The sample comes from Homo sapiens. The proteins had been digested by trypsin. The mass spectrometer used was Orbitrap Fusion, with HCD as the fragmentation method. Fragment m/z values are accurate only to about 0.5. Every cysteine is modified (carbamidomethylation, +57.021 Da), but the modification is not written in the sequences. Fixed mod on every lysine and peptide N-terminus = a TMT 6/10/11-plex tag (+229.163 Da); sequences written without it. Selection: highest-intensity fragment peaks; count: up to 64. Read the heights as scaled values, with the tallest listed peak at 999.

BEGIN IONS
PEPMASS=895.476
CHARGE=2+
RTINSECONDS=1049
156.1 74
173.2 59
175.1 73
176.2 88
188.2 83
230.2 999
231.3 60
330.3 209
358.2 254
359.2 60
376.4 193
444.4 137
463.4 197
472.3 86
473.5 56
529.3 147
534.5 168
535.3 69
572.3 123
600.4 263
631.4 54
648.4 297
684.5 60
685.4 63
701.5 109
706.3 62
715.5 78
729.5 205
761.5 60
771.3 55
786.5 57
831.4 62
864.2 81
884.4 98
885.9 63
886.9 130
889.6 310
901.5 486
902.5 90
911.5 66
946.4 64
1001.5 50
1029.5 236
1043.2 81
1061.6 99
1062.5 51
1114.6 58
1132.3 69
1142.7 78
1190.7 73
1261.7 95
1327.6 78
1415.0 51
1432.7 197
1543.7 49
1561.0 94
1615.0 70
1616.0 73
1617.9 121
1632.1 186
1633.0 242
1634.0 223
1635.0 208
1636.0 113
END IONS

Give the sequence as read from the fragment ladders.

The precursor has m/z 895.476 and charge 2+, which gives a neutral mass of 1788.937 Da.

y series from the C-terminal end, starting value H2O + H+ (19.018):
y1 376.4: +357.4 = K(+229.16)
y2 463.4: +87.0 = S
y3 534.5: +71.1 = A
y4 648.4: +113.9 = N
y5 761.5: +113.1 = L/I
y6 889.6: +128.1 = Q
y8 1061.6: +172.0 = a gap that may be A + T, or D + G (this step gives no order)
y9 1190.7: +129.1 = E
y10 1261.7: +71.0 = A
y12 1432.7: +171.0 = a gap that may be G + N (this step gives no order)
Delta mass, final y ion to intact peptide (MH+): 357.2 = Q with the terminal +229.16

b ions in order from the N-terminus, measured from a proton (1.007):
b1 358.2: +357.2 = Q with the terminal +229.16
b2 472.3: +114.1 = N
b3 529.3: +57.0 = G
b4 600.4: +71.1 = A
b5 729.5: +129.1 = E
b6 786.5: +57.0 = G
b7 901.5: +115.0 = D
b8 1029.5: +128.0 = Q
b9 1142.7: +113.2 = L/I
b11 1327.6: +184.9 = a gap that may be A + N, or G + Q (this step gives no order)
The last b ion falls 444.3 short of MH+ minus water, which corresponds to a gap that may be K(+229.16) + S (this step gives no order)

The matched peptide reads QNGAEGDQINASK and has a calculated mass of 1788.937 Da. The ladders do not distinguish L from I.

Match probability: 99%
Peak annotations: y1 (376.4), y2 (463.4), y3 (534.5), y4 (648.4), y5 (761.5), y6 (889.6), y8 (1061.6), y9 (1190.7), y10 (1261.7), y12 (1432.7), b1 (358.2), b2 (472.3), b3 (529.3), b4 (600.4), b5 (729.5), b6 (786.5), b7 (901.5), b8 (1029.5), b9 (1142.7), b11 (1327.6), b7-17 (884.4), a1 (330.3), a2 (444.4), a4 (572.3), a5 (701.5), a8 (1001.5), a9 (1114.6), y3 iso1 (535.3), b7 iso1 (902.5), y8 iso1 (1062.5)